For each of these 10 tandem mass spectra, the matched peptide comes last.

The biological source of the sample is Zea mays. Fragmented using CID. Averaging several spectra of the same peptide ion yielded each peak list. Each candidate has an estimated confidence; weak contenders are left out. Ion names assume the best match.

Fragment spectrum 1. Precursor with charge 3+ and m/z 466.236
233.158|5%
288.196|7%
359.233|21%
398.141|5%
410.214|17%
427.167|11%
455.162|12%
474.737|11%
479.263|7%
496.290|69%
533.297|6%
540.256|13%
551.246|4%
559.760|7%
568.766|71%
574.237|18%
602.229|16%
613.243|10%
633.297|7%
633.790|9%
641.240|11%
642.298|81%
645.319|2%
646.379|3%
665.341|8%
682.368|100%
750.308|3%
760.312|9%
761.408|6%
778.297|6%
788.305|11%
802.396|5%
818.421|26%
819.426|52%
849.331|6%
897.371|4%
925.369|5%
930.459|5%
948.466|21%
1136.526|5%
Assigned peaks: y2 +LR 288.196 | y3 +A 359.233 | y4 +H 496.290 | y5 +W 682.368 | y6 +H 819.426 | y6 2+ 410.214 | y7 +E 948.466 | y7 2+ 474.737 | y8 2+ +M 540.256 | y9 +G 1136.526 | y9 2+ 568.766 | y10 2+ +F 642.298 | y4-NH3 479.263 | y5-NH3 665.341 | y6-NH3 802.396 | y7-H2O 930.459 | y9-H2O 2+ 559.760 | y10-H2O 2+ 633.297 | y10-NH3 2+ 633.790 | a2 233.158 | int MEH 398.141 | int GMEH 455.162
Matches:
#1 IFGMEHWHALR, 0.99
Modified residues: none | Formula: C65H93N19O14S

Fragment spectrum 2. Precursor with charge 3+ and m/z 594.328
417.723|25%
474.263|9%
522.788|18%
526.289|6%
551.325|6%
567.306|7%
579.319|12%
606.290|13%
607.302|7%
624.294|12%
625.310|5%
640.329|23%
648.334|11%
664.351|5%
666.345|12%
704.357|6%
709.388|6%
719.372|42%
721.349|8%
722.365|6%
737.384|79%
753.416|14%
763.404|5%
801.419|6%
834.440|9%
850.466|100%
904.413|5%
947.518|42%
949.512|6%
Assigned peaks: y4 526.289 | y5 +N 640.329 | y6 +I 753.416 | y7 +P 850.466 | y8 +P 947.518 | y8 2+ 474.263 | y9 2+ +P 522.788 | b5 579.319 | b6 +S 666.345 | b7 +A 737.384 | b8 +P 834.440 | b8 2+ 417.723 | b6-H2O 648.334 | b7-H2O 719.372 | a5 551.325 | a7 709.388 | int PINLE 567.306 | int PPINLE 664.351 | int PINLEH 704.357
Matches:
#1 ISQHLSAPPPINLEHK, 0.99
Modified residues: none | Formula: C80H129N23O23

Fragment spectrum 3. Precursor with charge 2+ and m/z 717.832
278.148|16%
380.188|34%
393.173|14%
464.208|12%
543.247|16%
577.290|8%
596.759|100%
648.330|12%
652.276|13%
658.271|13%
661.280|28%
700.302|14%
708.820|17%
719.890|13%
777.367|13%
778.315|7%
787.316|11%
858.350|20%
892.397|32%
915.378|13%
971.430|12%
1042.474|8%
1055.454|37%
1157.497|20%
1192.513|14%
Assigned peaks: y2 +MK 278.148 | y3 +D 393.173 | y4 +A 464.208 | y5 +I 577.290 | y6 +A 648.330 | y7 +E 777.367 | y8 +D 892.397 | y9 +Y 1055.454 | y10 +H 1192.513 | y10 2+ 596.759 | y11 2+ +E 661.280 | b3 +LEH 380.188 | b4 +Y 543.247 | b5 +D 658.271 | b6 +E 787.316 | b7 +A 858.350 | b8 +I 971.430 | b9 +A 1042.474 | b10 +D 1157.497 | y11-H2O 2+ 652.276 | parent-H2O 2+ 708.820
Matches:
#1 LEHYDEAIADMK, 0.99
Modified residues: none | Formula: C62H95N15O22S

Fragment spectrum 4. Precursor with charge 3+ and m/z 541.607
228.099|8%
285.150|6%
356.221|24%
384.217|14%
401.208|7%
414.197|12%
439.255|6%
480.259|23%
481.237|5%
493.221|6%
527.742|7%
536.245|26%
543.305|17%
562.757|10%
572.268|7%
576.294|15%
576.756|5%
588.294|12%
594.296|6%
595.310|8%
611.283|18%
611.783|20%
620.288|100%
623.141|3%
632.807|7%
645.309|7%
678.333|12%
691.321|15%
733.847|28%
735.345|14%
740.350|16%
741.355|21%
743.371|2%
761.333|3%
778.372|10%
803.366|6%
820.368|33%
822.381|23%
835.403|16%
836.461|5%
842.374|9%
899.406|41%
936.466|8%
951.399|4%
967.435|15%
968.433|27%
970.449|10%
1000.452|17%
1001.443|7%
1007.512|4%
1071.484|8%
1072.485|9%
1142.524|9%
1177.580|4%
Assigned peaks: y4 480.259 | y5 +N 594.296 | y6 +M(+15.99) 741.355 | y7 +T 842.374 | y8 +G 899.406 | y9 +T 1000.452 | y10 +A 1071.484 | y10 2+ 536.245 | y11 +A 1142.524 | y12 2+ +P 620.288 | y15 2+ +GGL 733.847 | b5 384.217 | y7-CH4SO 778.372 | y8-CH4SO 835.403 | y10-NH3 2+ 527.742 | y11-H2O 2+ 562.757 | y12-CH4SO 2+ 588.294 | y12-H2O 2+ 611.283 | y12-NH3 2+ 611.783 | a5 356.221 | y9 M+1 1001.443 | y10 M+1 1072.485
Matches:
#1 GVGGLPAATGTM(+15.99)NPAHR, 0.99
Modified residues: oxidation on M12 | Formula: C67H111N23O22S

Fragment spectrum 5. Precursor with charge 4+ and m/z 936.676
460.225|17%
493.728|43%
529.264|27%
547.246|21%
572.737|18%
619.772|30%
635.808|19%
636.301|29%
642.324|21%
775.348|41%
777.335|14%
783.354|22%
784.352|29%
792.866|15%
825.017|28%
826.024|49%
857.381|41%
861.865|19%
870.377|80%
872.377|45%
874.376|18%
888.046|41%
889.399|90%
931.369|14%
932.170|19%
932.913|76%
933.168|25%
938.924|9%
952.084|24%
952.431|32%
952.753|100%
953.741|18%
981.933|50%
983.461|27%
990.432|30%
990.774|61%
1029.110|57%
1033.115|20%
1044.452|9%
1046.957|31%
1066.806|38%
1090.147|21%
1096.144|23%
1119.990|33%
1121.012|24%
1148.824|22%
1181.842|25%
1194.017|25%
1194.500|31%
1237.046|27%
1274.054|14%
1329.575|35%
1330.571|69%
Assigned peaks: y18 2+ 981.933 | y20 2+ +FE 1119.990 | y22 2+ +SF 1237.046 | y22 3+ 825.017 | y26 3+ 952.431 | y27 3+ +N 990.432 | y31 3+ 1148.824 | y31 4+ 861.865 | y32 3+ +V 1181.842 | b4 460.225 | b5 +S 547.246 | b7 +ID 775.348 | b8 +N 889.399 | y12-H2O 2+ 635.808 | y12-NH3 2+ 636.301 | y15-H2O 2+ 783.354 | b6-H2O 642.324 | b8-NH3 872.377 | parent-H2O 4+ 932.170 | y26 3+ M+1 952.753 | y27 3+ M+1 990.774
Matches:
#1 ISVC(+57.02)SIDNPVN(+0.98)ASFFESYESAHSMHDLTGSIAEK, 0.85
#2 other, 0.15
Modified residues: carbamidomethylation on C4 and deamidation on N11 | Formula: C161H243N41O58S2

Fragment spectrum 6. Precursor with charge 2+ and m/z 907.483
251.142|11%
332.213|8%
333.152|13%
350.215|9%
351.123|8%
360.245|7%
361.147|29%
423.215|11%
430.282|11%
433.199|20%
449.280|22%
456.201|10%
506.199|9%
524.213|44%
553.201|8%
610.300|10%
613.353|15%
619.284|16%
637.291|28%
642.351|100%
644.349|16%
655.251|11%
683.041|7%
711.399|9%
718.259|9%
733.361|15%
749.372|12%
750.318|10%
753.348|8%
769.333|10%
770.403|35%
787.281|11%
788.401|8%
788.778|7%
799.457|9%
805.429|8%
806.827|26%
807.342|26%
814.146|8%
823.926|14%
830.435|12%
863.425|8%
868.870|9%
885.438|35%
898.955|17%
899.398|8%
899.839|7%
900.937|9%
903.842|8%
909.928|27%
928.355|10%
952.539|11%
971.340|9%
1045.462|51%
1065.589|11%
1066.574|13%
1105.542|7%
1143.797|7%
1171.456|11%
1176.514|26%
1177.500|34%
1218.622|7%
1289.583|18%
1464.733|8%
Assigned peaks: y3 +EFK 423.215 | y6 +PQT 749.372 | y7 +N 863.425 | y10 +NLQ 1218.622 | y12 +VF 1464.733 | b2 +HL 251.142 | b3 +V 350.215 | b4 +V 449.280 | b9 1065.589 | y14-NH3 2+ 830.435 | b3-H2O 332.213 | parent-NH3 2+ 898.955 | b9 M+1 1066.574
Matches:
#1 HLVVFNLQNPQTEFK, 0.90
Modified residues: none | Formula: C84H128N22O23

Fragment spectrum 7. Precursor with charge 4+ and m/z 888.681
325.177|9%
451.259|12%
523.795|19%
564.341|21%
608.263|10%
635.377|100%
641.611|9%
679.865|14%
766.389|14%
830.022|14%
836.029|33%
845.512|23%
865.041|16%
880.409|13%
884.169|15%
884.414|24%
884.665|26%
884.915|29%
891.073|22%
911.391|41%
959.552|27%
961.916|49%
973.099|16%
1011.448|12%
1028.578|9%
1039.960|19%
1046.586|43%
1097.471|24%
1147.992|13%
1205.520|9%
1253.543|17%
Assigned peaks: y15 2+ 911.391 | y16 2+ +T 961.916 | y16 3+ 641.611 | y17 2+ +V 1011.448 | y18 2+ +G 1039.960 | y19 2+ +D 1097.471 | y20 2+ +T 1147.992 | y22 2+ +PN 1253.543 | y22 3+ 836.029 | y23 3+ +S 865.041 | y26 3+ +PLN 973.099 | b4 451.259 | b5 +L 564.341 | b6 +A 635.377 | b8 +PL 845.512 | b9 +N 959.552 | b10 +S 1046.586 | b10 2+ 523.795 | b13 2+ +PNT 679.865 | b10-H2O 1028.578 | parent-H2O 4+ 884.169 | parent-NH3 4+ 884.414 | int PLN 325.177 | parent-NH3 4+ M+1 884.665 | parent-NH3 4+ M+2 884.915
Matches:
#1 HVTILAPLNSPNTDGVTPDSSTNVC(+57.02)INHC(+57.02)YVR, 0.90
Modified residues: carbamidomethylation on C25 and carbamidomethylation on C29 | Formula: C150H239N45O51S2

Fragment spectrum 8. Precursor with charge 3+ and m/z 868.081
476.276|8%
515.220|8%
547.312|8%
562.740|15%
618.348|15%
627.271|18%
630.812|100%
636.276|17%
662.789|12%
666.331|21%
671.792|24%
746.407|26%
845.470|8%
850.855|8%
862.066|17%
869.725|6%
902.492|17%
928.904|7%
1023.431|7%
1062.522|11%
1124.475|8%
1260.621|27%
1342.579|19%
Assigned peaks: y4 476.276 | y5 +A 547.312 | y6 +A 618.348 | y7 +Q 746.407 | y8 +V 845.470 | y9 +G 902.492 | y10 +C(+57.02) 1062.522 | y12 +PT 1260.621 | y12 2+ 630.812 | y13 2+ +A 666.331 | b9 1023.431 | b10 +T 1124.475 | b10 2+ 562.740 | b11 2+ +F 636.276 | b12 +A 1342.579 | b12 2+ 671.792 | b15 2+ +PTC(+57.02) 850.855 | b17 2+ +GV 928.904 | b11-H2O 2+ 627.271 | b12-H2O 2+ 662.789 | parent-H2O 3+ 862.066 | int PTC(+57.02)GV 515.220
Matches:
#1 KPMESSFTDTFAPTC(+57.02)GVQAATLSR, 0.90
Modified residues: carbamidomethylation on C15 | Formula: C111H176N30O38S2

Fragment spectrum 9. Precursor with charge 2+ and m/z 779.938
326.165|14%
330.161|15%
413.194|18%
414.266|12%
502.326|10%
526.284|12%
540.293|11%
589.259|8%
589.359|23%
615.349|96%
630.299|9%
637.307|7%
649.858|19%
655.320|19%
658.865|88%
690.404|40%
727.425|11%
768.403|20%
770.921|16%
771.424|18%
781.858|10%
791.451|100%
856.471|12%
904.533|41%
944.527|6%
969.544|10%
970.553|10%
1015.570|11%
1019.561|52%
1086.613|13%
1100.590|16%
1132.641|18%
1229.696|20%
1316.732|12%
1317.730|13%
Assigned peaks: y4 502.326 | y5 +S 589.359 | y6 +T 690.404 | y7 +T 791.451 | y8 +I 904.533 | y9 +D 1019.561 | y10 +L 1132.641 | y11 +P 1229.696 | y11 2+ 615.349 | y12 +S 1316.732 | y12 2+ 658.865 | b3 +LES 330.161 | b5 +PL 540.293 | b6 +D 655.320 | b7 +I 768.403 | y12-H2O 2+ 649.858 | b6-H2O 637.307 | parent-H2O 2+ 770.921 | int PLD 326.165 | int SPLD 413.194 | parent-H2O 2+ M+1 771.424 | y12 M+1 1317.730
Matches:
#1 LESPLDITTSTIIR, 0.99
Modified residues: none | Formula: C68H119N17O24

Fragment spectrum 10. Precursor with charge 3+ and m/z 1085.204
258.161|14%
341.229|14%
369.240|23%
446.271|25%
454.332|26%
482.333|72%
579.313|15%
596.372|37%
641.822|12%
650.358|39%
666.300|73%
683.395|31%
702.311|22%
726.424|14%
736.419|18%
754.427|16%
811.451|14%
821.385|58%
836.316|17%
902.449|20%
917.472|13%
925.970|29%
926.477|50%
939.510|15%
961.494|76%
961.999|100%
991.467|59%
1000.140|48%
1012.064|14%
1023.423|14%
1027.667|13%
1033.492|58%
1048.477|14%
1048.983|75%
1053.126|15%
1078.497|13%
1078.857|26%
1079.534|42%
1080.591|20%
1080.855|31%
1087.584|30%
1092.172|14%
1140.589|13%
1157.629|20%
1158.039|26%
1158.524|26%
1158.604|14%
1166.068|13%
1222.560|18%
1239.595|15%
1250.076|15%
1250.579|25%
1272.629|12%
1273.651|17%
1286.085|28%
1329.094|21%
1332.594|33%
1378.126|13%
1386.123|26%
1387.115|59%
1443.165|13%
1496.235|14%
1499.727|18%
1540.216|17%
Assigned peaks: y4 446.271 | y13 2+ 666.300 | y17 2+ 821.385 | y20 2+ +PN(+0.98)K 991.467 | y21 2+ +D 1048.983 | y23 2+ +FA 1158.039 | y25 2+ +GQ 1250.579 | y26 2+ +A 1286.085 | y29 2+ +LNS 1443.165 | y30 2+ +L 1499.727 | y30 3+ 1000.140 | b4 369.240 | b5 +L 482.333 | b6 +N 596.372 | b7 +S 683.395 | b8 +A 754.427 | b9 +G 811.451 | b10 +Q 939.510 | b12 +FA 1157.629 | b13 +D 1272.629 | b19 2+ 926.477 | b20 2+ +A 961.999 | b25 2+ 1239.595 | b27 2+ +EG 1332.594 | b32 2+ 1540.216 | y28-NH3 2+ 1378.126 | b8-H2O 736.419 | b12-NH3 1140.589 | b19-H2O 2+ 917.472 | b24-H2O 2+ 1166.068 | a5 454.332 | parent-NH3 3+ 1079.534 | y23 2+ M+1 1158.524 | b13 M+1 1273.651
Matches:
#1 GVVLLNSAGQFADPN(+0.98)KPAAAPAEEEEGGSALSR, 0.99
Modified residues: deamidation on N15 | Formula: C139H221N39O51